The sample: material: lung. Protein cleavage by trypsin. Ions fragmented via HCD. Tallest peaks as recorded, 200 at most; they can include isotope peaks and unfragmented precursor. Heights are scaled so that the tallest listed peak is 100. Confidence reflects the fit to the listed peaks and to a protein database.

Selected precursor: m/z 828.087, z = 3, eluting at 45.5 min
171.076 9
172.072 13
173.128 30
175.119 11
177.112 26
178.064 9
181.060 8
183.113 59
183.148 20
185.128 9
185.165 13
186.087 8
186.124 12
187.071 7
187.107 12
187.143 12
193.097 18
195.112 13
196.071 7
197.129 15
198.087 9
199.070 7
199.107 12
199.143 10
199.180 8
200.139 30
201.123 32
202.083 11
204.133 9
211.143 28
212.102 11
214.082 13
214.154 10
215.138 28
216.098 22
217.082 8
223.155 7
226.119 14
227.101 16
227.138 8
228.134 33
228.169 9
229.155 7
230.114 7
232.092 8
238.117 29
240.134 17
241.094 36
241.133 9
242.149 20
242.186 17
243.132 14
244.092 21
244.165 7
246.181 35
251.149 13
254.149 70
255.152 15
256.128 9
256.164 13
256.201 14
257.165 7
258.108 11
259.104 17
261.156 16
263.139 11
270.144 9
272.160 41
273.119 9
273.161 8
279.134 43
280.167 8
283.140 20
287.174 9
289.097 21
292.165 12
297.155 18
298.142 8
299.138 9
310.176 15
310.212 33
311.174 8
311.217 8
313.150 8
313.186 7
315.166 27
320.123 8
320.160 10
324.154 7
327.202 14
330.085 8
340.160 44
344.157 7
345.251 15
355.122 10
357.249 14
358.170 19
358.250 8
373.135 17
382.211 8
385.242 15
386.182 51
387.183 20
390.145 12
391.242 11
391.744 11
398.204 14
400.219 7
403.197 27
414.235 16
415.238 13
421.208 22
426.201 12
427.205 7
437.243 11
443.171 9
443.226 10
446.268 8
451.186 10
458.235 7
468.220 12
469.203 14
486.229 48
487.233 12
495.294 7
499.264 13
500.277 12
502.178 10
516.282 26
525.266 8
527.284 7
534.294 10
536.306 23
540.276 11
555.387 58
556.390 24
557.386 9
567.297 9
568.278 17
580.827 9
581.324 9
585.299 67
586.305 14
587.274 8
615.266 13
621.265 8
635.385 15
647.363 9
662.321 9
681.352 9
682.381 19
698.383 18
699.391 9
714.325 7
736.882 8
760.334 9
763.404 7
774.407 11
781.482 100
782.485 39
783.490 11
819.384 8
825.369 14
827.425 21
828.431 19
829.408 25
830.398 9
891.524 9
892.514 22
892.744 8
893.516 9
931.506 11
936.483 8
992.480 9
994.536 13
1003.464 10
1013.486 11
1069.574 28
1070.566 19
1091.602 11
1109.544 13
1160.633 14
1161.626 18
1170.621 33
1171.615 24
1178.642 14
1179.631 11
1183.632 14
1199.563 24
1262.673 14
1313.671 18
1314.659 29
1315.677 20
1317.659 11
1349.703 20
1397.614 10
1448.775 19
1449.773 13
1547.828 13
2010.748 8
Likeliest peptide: [+57.0215]-GGSVQVLEDQELTC[+57.0215]QPEPLVVK
Confidence: 0.75
Precursor neutral mass: 2481.239 Da
Labelled peaks:
- 246.18: y2
- 345.25: y3
- 173.13: y3++
- 555.39: y5
- 781.48: y7
- 391.24: y7++
- 1069.57: y9
- 1170.62: y10
- 172.07: b2
- 259.10: b3
- 358.17: b4
- 486.23: b5
- 585.30: b6
- 698.38: b7
- 1199.56: b11
- 228.17: y2-H2O
- 229.16: y2-NH3
- 891.52: y8-H2O
- 892.51: y8-NH3
- 446.27: y8-H2O++
- 241.09: b3-H2O
- 340.16: b4-H2O
- 468.22: b5-H2O
- 469.20: b5-NH3
- 568.28: b6-NH3
- 681.35: b7-NH3
- 458.24: a5
- 297.16: internal SVQ-H2O
- 310.21: internal PLV
- 315.17: internal SVQ
- 324.15: internal PEP
- 327.20: internal VQV
- 355.12: internal EDQ-H2O
- 373.14: internal EDQ
- 390.15: internal TC[+57.0215]Q
- 414.24: internal SVQV
- 502.18: internal EDQE
- 536.31: internal PEPLV
- 311.22: internal PLV 13C
- 487.23: b5 13C
- 556.39: y5 13C
- 586.31: b6 13C
- 699.39: b7 13C
- 782.49: y7 13C
- 783.49: y7 13C2
- 893.52: y8-NH3 13C
- 1171.62: y10 13C